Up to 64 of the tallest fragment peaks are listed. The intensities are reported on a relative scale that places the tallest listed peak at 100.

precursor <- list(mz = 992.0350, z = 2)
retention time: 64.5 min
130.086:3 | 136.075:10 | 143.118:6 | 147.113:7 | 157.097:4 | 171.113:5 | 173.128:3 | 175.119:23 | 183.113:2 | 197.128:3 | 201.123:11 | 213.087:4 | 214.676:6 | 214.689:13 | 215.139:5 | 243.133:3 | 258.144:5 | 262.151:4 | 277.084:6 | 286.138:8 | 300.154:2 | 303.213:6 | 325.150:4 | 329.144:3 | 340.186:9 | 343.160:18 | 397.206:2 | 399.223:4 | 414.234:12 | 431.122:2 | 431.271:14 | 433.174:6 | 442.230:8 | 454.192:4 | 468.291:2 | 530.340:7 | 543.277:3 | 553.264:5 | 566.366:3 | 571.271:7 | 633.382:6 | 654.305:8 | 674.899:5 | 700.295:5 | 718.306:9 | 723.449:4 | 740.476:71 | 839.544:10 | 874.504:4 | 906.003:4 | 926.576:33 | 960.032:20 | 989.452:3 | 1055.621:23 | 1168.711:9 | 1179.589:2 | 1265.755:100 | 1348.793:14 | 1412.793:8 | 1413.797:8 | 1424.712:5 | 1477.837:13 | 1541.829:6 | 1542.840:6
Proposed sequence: GDLGVEM[Oxidation]PLESVPLVQKR (prob. 99%)
Formula: C86H147N23O28S; Calculated monoisotopic mass: 1982.0507 Da; Explained intensity: 85%; Cleavages seen: 15 of 17
Interpreted peaks:
y1	175.119
y2	303.213
y3	431.271
y4	530.340
y6	740.476
y7	839.544
y8	926.576
y9	1055.621
y10	1168.711
y11	1265.755
y11++	633.382
y12	1412.793
y13	1541.829
y16++	906.003
b3	286.138
b4	343.160
b5	442.230
b6	571.271
b7	718.306
y6-NH3	723.449
y12-CH4SO	1348.793
y13-CH4SO	1477.837
b4-H2O	325.150
b6-H2O	553.264
b7-CH4SO	654.305
b7-H2O	700.295
b12-CH4SO	1179.589
a3	258.144
a5	414.234
a6	543.277
p-CH4SO++	960.032
internal LG-CO	143.118
internal GV	157.097
internal LG	171.113
internal VP	197.128
internal LE-CO	215.139
internal LE	243.133
internal EM[Oxidation]	277.084
internal PLE	340.186
internal LGVE	399.223
internal GVEM[Oxidation]	433.174
internal PLVQK	566.366
y12 iso1	1413.797
y13 iso1	1542.840

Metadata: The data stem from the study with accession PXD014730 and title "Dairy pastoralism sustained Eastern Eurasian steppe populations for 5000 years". Sample details: organism: Homo sapiens (ancient); material: dental calculus; extract: demineralized, SP3 protein extraction. Digested with trypsin. The experiment used Q Exactive as its mass spectrometer.